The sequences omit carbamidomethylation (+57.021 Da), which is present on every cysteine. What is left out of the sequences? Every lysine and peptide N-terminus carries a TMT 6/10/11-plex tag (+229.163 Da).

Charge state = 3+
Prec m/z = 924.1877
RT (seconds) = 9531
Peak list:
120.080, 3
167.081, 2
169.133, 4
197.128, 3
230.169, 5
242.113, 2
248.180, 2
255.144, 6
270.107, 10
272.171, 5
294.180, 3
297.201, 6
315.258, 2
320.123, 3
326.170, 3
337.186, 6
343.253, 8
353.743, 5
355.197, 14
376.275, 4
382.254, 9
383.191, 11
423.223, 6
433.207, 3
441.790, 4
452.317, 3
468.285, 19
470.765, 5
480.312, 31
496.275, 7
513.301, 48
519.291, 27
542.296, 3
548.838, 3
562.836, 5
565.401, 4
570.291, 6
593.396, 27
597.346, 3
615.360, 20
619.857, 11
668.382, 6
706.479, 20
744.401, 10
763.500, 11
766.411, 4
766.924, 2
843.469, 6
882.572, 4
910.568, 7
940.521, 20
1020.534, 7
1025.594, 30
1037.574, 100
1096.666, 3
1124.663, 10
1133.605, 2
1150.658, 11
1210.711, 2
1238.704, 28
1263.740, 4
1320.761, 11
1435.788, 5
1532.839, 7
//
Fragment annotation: [(1037.574, "y9"), (513.301, "b7 2+"), (480.312, "b2"), (1025.594, "b7"), (1238.704, "b9"), (593.396, "b3"), (519.291, "y9 2+"), (940.521, "y8"), (615.360, "y5"), (706.479, "b4"), (1150.658, "y10"), (763.500, "b5"), (1320.761, "y12"), (383.191, "PN(deam)GL internal"), (619.857, "b9 2+"), (1124.663, "b8"), (744.401, "y6"), (270.107, "PN(deam)G internal"), (382.254, "b5 2+"), (343.253, "b1"), (1532.839, "y14"), (496.275, "PN(deam)GLL internal"), (910.568, "b6"), (843.469, "y7"), (297.201, "b3 2+"), (570.291, "PPVEF internal"), (668.382, "b10 2+"), (423.223, "PPVE internal"), (255.144, "y2-NH3"), (230.169, "tag ion"), (562.836, "b8 2+"), (353.743, "b4 2+"), (1435.788, "y13"), (272.171, "y2"), (470.765, "y8 2+"), (882.572, "a6"), (565.401, "a3"), (169.133, "PV-CO internal"), (1263.740, "y11"), (120.080, "F immonium"), (326.170, "PVE internal"), (452.317, "a2"), (294.180, "PPV internal"), (1096.666, "a8"), (197.128, "PV internal"), (433.207, "LGFD internal"), (320.123, "GFD internal"), (315.258, "a1"), (766.924, "y14 2+"), (1210.711, "a9")]
Suggested sequence: LHLLGFDVNPN(deam)GLLPPVEFPVPR
Match confidence: 99%
Other contenders: none found
PTMs: deamidation on N11 | Formula: C129[13C]4H205N30[15N]O33 | Mass error: -0.3 ppm | Taxon: Felis catus

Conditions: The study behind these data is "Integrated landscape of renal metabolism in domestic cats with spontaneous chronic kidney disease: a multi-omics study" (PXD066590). Sampled organism(s): Felis catus. Experimental condition: material: kidney cortex. Cleavage enzyme: trypsin. The instrument in this experiment was Orbitrap Fusion Lumos.